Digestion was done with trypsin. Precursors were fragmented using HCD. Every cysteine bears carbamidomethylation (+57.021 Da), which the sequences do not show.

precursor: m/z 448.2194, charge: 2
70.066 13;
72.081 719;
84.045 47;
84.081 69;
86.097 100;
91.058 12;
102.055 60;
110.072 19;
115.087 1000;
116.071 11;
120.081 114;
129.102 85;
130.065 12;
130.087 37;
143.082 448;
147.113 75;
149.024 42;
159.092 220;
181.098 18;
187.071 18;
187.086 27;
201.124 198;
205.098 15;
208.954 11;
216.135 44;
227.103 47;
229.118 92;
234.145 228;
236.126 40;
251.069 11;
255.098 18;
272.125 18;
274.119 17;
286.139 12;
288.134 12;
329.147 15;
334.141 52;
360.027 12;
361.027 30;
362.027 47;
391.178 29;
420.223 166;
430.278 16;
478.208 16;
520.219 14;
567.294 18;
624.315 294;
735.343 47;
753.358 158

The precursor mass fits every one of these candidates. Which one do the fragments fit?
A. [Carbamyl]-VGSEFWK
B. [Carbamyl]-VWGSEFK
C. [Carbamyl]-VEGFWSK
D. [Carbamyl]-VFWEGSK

C, which is [Carbamyl]-VEGFWSK. b and y ion matches: 3 for A, 3 for B, 9 for C and 4 for D.

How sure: firm, 99%
Identified fragments: V immonium (72.081), E-H2O immonium (84.045), K-NH3 immonium (84.081), E immonium (102.055), a(1) (115.087), F immonium (120.081), y(1)-H2O (129.102), y(1)-NH3 (130.087), b(1) (143.082), y(1) (147.113), W immonium (159.092), int EG (187.071), int GF (205.098), y(2)-H2O (216.135), y(2) (234.145), b(2) (272.125), int WS (274.119), b(3) (329.147), int EGF (334.141), int GFW (391.178), y(3) (420.223), int GFWS (478.208), int EGFW (520.219), y(4) (567.294), y(5) (624.315), y(6)-H2O (735.343), y(6) (753.358)